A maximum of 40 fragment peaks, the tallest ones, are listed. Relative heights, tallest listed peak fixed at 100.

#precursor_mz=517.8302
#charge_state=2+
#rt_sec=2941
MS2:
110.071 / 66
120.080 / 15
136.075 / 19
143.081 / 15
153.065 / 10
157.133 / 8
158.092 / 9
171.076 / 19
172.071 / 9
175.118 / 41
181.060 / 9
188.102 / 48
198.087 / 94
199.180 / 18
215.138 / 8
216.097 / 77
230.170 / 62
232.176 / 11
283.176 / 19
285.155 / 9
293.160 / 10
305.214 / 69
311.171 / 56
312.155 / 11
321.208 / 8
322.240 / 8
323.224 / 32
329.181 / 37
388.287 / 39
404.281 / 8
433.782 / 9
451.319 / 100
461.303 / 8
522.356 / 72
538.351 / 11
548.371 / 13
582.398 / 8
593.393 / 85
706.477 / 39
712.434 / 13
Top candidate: NTIIAAK(tmtpro)
ID confidence: 0.95
Modified residues: a TMTpro tag on K7
Calculated monoisotopic mass: 1033.6456 Da
Share of listed intensity explained: 59%
Measured neutral mass: 1033.646 Da
Residues the ladder does not order: N1-T2
Annotation: 143.08 -> int. AA, 188.10 -> a2, 198.09 -> b2-H2O, 215.14 -> int. TI, 216.10 -> b2, 305.21 -> whole tag, 311.17 -> b3-H2O, 312.16 -> b3-NH3, 329.18 -> b3, 451.32 -> y1, 522.36 -> y2, 593.39 -> y3, 706.48 -> y4

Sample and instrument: This sample is of Mus musculus origin. Sample conditions: material: chondrocytes; extract: total protein (unenriched); fraction: 12. Proteolytic enzyme: trypsin. Mass spectrometer: Orbitrap Fusion Lumos.